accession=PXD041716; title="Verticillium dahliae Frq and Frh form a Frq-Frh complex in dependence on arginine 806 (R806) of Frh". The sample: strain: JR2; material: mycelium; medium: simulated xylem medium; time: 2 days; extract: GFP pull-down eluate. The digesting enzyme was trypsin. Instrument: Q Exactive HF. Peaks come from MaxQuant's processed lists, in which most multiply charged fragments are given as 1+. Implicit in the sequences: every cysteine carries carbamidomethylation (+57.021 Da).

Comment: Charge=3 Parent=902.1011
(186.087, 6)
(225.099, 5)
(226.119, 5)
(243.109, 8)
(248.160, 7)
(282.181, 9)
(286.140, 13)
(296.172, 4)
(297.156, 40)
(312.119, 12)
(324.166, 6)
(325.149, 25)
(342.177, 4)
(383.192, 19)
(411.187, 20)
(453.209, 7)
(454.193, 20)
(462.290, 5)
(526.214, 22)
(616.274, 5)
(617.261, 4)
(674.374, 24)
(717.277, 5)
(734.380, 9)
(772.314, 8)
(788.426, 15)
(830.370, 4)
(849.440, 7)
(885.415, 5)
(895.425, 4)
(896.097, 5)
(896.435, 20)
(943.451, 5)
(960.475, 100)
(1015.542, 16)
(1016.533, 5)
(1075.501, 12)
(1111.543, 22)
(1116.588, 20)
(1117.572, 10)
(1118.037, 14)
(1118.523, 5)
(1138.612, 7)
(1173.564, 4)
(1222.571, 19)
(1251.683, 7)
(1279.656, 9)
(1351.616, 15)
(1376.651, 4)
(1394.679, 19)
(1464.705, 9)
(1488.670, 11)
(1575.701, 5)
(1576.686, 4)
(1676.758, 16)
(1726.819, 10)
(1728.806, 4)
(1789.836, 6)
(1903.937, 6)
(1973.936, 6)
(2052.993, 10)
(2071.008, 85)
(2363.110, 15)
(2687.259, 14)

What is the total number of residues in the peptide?
It has 25 residues.

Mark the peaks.
734.380 is y7; 960.475 is y9; 1075.501 is y10; 1222.571 is y11; 1351.616 is y12; 1488.670 is y13; 1575.701 is y14; 1676.758 is y15; 1789.836 is y16; 895.425 is y16++; 2071.008 is y19; 2363.110 is y21; 186.087 is b2; 243.109 is b3; 342.177 is b4; 943.451 is y9-NH3; 830.370 is y15-NH3++; 2052.993 is y19-H2O; 225.099 is b3-H2O; 324.166 is b4-H2O; 325.149 is b4-NH3; 453.209 is b5-H2O; 454.193 is b5-NH3; 616.274 is b6-H2O; 617.261 is b6-NH3; 1464.705 is b14-H2O; 1726.819 is b16-H2O; 896.097 is precursor-H2O+++; 282.181 is internal-PAL; 286.140 is internal-GVE

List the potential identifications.
QGGVEYPALITSHEFDPESSLNTGR, very strong

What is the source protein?
D-xylose 1-dehydrogenase (NADP(+), D-xylono-1,5-lactone-forming) (VDGE_06774, A0A366NMJ5), residues 368 to 392; number of other genes with the same peptide: 1.